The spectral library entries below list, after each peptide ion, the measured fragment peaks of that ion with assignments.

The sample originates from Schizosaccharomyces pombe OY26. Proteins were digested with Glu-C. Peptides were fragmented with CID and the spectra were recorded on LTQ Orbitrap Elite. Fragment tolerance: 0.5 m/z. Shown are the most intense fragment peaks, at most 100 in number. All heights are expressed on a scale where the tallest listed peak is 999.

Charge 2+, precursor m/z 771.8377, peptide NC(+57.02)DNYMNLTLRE
274.96	112	b2
304.11	184	y2
372.10	60	b3-H2O
390.09	128	b3
417.40	246	?
436.41	60	?
487.18	72	b4-NH3
504.17	74	b4
518.28	999	y4
519.27	155	y4 isotope
575.38	102	?
613.28	76	y5-H2O
622.29	82	?
631.41	383	y5
632.40	168	y5 isotope
633.30	114	?
641.42	79	?
650.25	162	b5-NH3
659.15	79	?
667.21	287	b5
668.77	86	?
672.63	87	?
680.92	86	?
681.69	78	?
688.07	90	?
689.23	130	?
689.85	159	?
697.47	73	?
698.34	255	?
698.98	73	?
700.39	171	?
701.35	157	?
705.40	67	?
706.07	67	?
706.96	61	?
714.60	57	?
716.67	82	?
720.40	74	?
727.31	70	y6-H2O
728.46	98	?
729.56	125	?
735.33	63	?
736.23	72	?
745.44	738	y6
746.68	133	?
781.47	67	?
798.24	59	b6
814.40	68	?
836.14	106	?
838.72	75	?
839.74	98	?
843.83	85	?
852.67	62	?
855.99	101	?
859.20	91	?
861.03	62	?
862.83	92	?
863.66	87	?
872.31	92	?
874.48	103	?
875.25	68	?
876.44	835	y7
877.53	289	y7 isotope
878.95	120	?
881.79	88	?
885.24	102	?
888.46	68	?
889.46	68	?
892.36	97	?
893.72	141	?
894.49	61	?
896.09	244	?
905.20	91	?
908.52	77	?
912.46	80	?
918.10	58	?
955.38	92	?
967.81	69	?
978.43	58	?
990.39	60	?
991.38	80	?
1008.28	213	b8-NH3
1009.32	79	b8-NH3 isotope
1015.21	61	?
1022.51	92	y8-NH3
1025.48	193	b8
1026.36	75	b8 isotope
1039.48	223	y8
1040.54	114	y8 isotope
1042.92	93	?
1053.27	133	?
1109.35	64	b9-NH3
1121.54	58	?
1126.44	77	b9
1153.54	222	y9
1154.60	138	y9 isotope
1222.41	63	b10-NH3
1251.59	95	y10-NH3
1268.57	360	y10
1269.65	208	y10 isotope
Chance of being right: 0.99